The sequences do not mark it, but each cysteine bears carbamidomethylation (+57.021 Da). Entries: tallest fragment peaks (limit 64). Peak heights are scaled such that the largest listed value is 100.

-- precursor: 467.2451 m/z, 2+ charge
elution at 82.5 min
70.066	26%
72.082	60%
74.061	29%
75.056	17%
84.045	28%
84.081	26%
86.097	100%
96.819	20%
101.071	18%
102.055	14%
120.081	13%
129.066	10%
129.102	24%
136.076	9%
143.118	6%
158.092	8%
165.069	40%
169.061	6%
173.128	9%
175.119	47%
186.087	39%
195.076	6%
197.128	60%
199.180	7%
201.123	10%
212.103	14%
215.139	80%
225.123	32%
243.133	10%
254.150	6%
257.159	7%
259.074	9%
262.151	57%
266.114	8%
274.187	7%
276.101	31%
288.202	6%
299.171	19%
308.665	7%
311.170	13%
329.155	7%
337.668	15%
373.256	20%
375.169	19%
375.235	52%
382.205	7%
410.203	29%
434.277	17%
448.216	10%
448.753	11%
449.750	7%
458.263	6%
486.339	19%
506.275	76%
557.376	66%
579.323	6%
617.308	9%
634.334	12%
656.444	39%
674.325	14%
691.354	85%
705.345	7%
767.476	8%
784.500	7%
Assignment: ELGQMISR (99%)
Molecular formula: C38H68N12O13S; Calculated mass: 932.4750 Da; Precursor error: +0.7 ppm; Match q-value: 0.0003; Observed mass: 932.476 Da; Residues whose order the peaks leave open: E1-L2
Peak annotations:
| m/z | ion |
|---|---|
| 84.045 | imm(E-H2O) |
| 86.097 | imm(L/I) |
| 101.071 | imm(Q) |
| 102.055 | a1 |
| 158.092 | y1-NH3 |
| 173.128 | int IS-CO |
| 175.119 | y1 |
| 186.087 | int GQ |
| 201.123 | int IS |
| 215.139 | a2 |
| 225.123 | b2-H2O |
| 243.133 | b2 |
| 262.151 | y2 |
| 299.171 | int LGQ |
| 308.665 | y5-H2O 2+ |
| 337.668 | y6-NH3 2+ |
| 375.235 | y3 |
| 410.203 | b4-H2O |
| 506.275 | y4 |
| 617.308 | y5-NH3 |
| 634.334 | y5 |
| 674.325 | y6-NH3 |
| 691.354 | y6 |
Further peaks fit a co-eluting peptide: M[Oxidation]QVAIVVR (2+), giving y2 274.187, b2 276.101, y3 373.256, b3 375.169, y4 486.339, y5 557.376, y6 656.444, y7 784.500

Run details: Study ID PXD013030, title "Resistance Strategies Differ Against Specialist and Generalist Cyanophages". Cleavage enzyme: trypsin. Fragmentation by HCD; spectra measured on Q Exactive.